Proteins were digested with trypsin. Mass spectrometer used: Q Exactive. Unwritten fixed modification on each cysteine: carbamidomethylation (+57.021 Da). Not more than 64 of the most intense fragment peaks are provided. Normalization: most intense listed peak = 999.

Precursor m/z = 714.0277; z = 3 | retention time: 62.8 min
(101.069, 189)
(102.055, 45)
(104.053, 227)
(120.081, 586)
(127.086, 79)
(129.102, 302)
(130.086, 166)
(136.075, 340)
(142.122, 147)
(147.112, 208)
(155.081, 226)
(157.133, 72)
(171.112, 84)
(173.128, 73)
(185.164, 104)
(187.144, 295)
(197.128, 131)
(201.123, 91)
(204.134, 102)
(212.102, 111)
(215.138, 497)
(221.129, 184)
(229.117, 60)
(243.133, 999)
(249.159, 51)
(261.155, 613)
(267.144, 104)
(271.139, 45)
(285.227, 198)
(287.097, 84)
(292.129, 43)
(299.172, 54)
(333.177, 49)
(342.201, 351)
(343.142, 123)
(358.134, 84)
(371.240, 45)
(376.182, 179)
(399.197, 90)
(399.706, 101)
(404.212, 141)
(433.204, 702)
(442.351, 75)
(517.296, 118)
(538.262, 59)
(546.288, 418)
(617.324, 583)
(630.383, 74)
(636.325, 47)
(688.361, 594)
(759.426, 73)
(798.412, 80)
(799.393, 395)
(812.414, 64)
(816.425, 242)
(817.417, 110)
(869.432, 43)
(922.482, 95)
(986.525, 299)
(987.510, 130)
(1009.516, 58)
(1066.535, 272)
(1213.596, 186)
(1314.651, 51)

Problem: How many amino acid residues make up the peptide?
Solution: Residues: 23.

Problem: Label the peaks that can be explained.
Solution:
147.11	y1
204.13	y2
261.16	y3
376.18	y4
433.20	y5
546.29	y6
617.32	y7
688.36	y8
816.43	y9
986.53	y11
636.33	y14(2+)
243.13	b2
342.20	b3
812.41	b8
869.43	b9
129.10	y1-18
130.09	y1-17
798.41	y9-18
799.39	y9-17
399.71	y9-18(2+)
215.14	a2
127.09	internal-GP-28
155.08	internal-GP
171.11	internal-GI
201.12	internal-EV-28
212.10	internal-GPG
229.12	internal-EV
271.14	internal-QAA
287.10	internal-DGN
299.17	internal-GIQ
343.14	internal-GPGM
358.13	internal-DGNA
101.07	imm(Q)
102.06	imm(E)
104.05	imm(M)

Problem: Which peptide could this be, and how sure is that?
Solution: IEVIDGNAGPGMGIQAALGDGGK, near certain

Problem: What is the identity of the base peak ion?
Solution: m/z 243.133 is due to b2, that is, the first 2 residues (IE), charge 1+.

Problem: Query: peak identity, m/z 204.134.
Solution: m/z: 204.134 | Ion: y2 | Description: the last 2 residues (GK), charge 1+

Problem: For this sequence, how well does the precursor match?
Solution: The calculated m/z equals 714.0283; accordingly, the error equals -0.8 ppm.